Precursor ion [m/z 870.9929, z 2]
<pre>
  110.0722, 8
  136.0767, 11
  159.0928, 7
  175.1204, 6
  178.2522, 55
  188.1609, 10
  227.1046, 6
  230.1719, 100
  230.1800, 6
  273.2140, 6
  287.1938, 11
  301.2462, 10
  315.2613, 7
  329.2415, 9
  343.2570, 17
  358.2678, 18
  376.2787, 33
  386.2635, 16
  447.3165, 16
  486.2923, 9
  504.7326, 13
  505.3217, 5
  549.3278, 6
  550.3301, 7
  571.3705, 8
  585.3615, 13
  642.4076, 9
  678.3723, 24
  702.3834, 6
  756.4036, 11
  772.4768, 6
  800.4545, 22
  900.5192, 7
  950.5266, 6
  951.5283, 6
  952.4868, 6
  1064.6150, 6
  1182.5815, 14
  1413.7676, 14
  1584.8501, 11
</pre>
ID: (+229.16)-GVYEIC(+57.02)TELAK(+229.16) (very strong)
Monoisotopic mass: 1739.9534 Da | Mass error: +10.3 ppm | Bonds covered: 7 of 10 | Order taken from the database: C6-L9
Interpreted peaks: cleaved tag 230.1719, y1 376.2787, b4 678.3723, a2 358.2678, y2 447.3165, b2 386.2635, imm. Y 136.0767, b1 287.1938, y6 M+1 951.5283, y5-H2O 772.4768, b3 549.3278, y6 950.5266

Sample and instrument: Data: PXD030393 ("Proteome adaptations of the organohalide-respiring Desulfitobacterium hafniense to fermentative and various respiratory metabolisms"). The sample was sourced from Desulfitobacterium hafniense DCB-2. Sample conditions: strain: DCB-2; material: cells; extract: OFF-Gel peptide fraction; fraction: 02. Enzyme: trypsin. The spectra come from Orbitrap Fusion Lumos, and fragmentation was by HCD.